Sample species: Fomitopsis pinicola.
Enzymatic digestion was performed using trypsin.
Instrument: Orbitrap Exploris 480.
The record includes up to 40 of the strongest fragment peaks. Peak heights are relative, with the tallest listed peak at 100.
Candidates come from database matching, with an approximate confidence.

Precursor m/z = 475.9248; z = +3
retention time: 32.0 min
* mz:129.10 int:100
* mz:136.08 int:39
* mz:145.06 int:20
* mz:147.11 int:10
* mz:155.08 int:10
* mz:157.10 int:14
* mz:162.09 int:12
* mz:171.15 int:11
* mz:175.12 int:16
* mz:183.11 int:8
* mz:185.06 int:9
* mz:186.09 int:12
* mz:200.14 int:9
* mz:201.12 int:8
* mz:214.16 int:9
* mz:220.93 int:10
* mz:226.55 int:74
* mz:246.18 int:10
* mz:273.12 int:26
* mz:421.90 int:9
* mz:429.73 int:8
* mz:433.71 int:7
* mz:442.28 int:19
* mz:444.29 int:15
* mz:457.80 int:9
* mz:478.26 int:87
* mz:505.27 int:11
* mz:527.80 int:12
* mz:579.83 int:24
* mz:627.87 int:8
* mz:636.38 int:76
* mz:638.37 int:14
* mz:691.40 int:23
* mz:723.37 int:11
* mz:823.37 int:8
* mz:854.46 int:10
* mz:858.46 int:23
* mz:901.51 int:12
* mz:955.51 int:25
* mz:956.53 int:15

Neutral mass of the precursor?
It comes to 1424.753 Da, via (m/z − 1.00728) × 3.

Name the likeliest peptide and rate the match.
SGQVVPGYGHGVLR (99%)

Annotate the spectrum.
136.08 imm Y, 145.06 b2, 175.12 y1, 273.12 b3, 429.73 y8++, 444.29 y4, 478.26 y9++, 527.80 y10++, 638.37 y6, 858.46 y8, 955.51 y9

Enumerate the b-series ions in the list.
b2 and b3.

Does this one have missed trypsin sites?
Zero.

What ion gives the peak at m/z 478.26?
The m/z 478.26 peak is y9++, meaning the last 9 residues (PGYGHGVLR), charge 2+.